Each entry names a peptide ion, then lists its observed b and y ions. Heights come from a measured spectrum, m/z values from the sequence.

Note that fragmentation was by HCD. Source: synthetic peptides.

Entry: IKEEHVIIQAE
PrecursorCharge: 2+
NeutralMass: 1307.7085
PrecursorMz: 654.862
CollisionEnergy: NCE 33
Peak m/z      height [%]    assignment
-----------------------------------------
148.060       100           y1
219.098       91            y2
242.186       10            b2
319.169       6             b5++
347.156       28            y3
368.703       36            b6++
371.229       6             b3
425.245       60            b7++
460.240       10            y4
481.787       30            b8++
500.271       4             b4
545.816       37            b9++
573.324       4             y5
581.335       13            b10++
598.320       1             y10++
637.330       32            b5
736.399       87            b6
809.452       3             y7
849.483       94            b7
938.494       1             y8
962.567       58            b8
1067.537      4             y9
1090.625      24            b9
1161.663      5             b10
1195.632      2             y10

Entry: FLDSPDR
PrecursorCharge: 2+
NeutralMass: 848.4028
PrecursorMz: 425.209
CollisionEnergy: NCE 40
Peak m/z      height [%]    assignment
-----------------------------------------
175.119       100           y1
261.160       8             b2
290.146       3             y2
387.199       17            y3
474.231       99            y4
589.258       87            y5
702.342       25            y6

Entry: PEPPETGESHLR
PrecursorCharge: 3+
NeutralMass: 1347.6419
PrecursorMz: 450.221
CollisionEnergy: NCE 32
Peak m/z      height [%]    assignment
-----------------------------------------
175.119       16            y1
213.135       5             y3++
227.103       58            b2
256.651       9             y4++
288.203       10            y2
321.172       1             y5++
324.155       15            b3
349.683       6             y6++
400.206       11            y7++
421.208       1             b4
425.262       10            y3
464.728       4             y8++
512.294       23            y4
513.254       69            y9++
550.251       2             b5
561.781       100           y10++
641.337       8             y5
698.358       27            y6
708.320       4             b7
799.406       47            y7
928.448       23            y8
1025.501      33            y9

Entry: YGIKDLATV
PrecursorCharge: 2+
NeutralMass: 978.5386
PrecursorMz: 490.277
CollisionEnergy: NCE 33
Peak m/z      height [%]    assignment
-----------------------------------------
118.086       75            y1
219.134       100           y2
221.092       22            b2
289.153       3             b5++
290.171       1             y3
334.176       7             b3
345.695       2             b6++
381.213       2             b7++
431.737       5             b8++
462.271       5             b4
577.298       20            b5
646.377       9             y6
690.382       22            b6
759.461       3             y7
761.419       45            b7
816.483       6             y8
862.467       12            b8

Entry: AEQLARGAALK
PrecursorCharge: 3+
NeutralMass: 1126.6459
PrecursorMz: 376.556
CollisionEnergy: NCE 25
Peak m/z      height [%]    assignment
-----------------------------------------
147.113       19            y1
201.087       24            b2
260.197       5             y2
308.200       3             y6++
329.146       4             b3
331.234       2             y3
343.719       16            y7++
399.217       1             b8++
400.261       31            y8++
442.230       1             b4
459.293       3             y5
464.290       100           y9++
528.812       43            y10++
686.431       5             y7
726.389       1             b7
797.426       3             b8
799.515       2             y8
868.464       2             b9